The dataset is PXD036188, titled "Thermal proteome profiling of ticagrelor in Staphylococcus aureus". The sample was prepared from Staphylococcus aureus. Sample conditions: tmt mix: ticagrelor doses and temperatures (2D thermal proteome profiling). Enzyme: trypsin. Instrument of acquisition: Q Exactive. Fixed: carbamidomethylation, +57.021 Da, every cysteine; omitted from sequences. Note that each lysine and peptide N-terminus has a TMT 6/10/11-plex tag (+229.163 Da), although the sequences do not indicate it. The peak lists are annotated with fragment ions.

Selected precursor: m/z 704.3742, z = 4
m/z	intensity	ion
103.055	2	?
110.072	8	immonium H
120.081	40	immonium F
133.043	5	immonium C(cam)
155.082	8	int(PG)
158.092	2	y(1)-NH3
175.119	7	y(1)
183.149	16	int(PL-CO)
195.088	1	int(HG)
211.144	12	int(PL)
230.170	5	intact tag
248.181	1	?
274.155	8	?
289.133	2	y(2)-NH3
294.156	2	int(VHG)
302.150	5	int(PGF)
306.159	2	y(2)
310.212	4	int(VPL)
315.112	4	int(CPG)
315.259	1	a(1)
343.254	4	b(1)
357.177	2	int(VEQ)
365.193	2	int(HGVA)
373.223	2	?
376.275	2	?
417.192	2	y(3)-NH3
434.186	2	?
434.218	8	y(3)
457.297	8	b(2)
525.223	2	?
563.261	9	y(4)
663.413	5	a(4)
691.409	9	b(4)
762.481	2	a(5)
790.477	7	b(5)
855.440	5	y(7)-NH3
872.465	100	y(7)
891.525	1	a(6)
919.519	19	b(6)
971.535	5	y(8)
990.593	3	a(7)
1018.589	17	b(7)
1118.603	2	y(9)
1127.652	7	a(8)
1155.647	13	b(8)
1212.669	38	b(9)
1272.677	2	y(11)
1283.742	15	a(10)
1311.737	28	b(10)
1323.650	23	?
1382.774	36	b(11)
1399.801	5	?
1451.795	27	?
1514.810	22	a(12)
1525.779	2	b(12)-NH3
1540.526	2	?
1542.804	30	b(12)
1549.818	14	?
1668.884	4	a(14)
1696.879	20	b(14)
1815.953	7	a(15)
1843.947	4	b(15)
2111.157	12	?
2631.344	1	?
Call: INPHVEVHGVACPGFVPLVEQMR
Reliability: firm, 99%
Mods: only the fixed ones
Calculated monoisotopic mass: 2813.4672 Da
Share of listed intensity explained: 84%
From protein: Glutamate racemase (murI, P63637)
Protein positions: 132-154
Species: Staphylococcus aureus
Observed mass: 2813.468 Da
Order taken from the database: P3-H4, P13-G14, P17-V19